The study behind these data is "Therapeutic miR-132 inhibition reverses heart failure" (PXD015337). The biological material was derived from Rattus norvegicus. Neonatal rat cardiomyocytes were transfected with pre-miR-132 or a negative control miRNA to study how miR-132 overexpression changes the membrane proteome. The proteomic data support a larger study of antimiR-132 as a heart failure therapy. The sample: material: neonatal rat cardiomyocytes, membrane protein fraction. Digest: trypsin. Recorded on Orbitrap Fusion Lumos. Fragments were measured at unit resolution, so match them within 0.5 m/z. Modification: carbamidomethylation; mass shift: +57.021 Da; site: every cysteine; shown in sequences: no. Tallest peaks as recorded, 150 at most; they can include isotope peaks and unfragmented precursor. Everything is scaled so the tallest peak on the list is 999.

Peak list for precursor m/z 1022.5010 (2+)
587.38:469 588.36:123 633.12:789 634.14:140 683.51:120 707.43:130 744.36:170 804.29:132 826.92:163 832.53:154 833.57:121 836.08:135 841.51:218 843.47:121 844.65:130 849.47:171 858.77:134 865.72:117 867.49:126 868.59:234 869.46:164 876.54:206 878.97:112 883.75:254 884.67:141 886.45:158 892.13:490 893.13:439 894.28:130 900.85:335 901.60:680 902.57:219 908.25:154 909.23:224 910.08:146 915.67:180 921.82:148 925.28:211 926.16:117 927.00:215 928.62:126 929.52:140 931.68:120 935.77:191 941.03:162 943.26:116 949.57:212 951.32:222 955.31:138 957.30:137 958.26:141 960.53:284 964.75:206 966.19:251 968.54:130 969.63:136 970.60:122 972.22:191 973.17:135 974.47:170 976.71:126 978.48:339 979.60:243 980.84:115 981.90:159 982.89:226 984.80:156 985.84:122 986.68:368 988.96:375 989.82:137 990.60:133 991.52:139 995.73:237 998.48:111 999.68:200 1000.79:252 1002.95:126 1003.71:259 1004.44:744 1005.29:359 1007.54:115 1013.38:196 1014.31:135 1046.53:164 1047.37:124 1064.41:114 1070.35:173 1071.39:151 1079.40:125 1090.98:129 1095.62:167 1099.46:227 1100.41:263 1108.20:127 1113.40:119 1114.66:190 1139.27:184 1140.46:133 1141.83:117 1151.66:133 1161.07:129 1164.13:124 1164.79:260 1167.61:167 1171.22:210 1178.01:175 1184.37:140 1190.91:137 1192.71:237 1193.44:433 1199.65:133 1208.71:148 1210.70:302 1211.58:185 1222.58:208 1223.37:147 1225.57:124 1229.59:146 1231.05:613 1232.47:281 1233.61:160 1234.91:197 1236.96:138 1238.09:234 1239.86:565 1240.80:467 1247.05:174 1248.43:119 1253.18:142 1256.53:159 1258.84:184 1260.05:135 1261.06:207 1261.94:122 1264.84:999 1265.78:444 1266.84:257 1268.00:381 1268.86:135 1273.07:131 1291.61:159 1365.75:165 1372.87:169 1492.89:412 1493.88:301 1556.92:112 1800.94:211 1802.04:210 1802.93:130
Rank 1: LNMEAINYMAADGDFKIK, highly likely, 90%
Modifications: none
Molecular formula: C90H142N22O28S2
Monoisotopic mass: 2042.9805 Da
Explained intensity: 2%
Bond coverage: 5 of 17
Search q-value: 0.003
Species: Rattus norvegicus
Matched peaks:
- 1222.58: b11
- 1095.62: y10
- 1151.66: b10
- 707.43: y6
- 1556.92: y14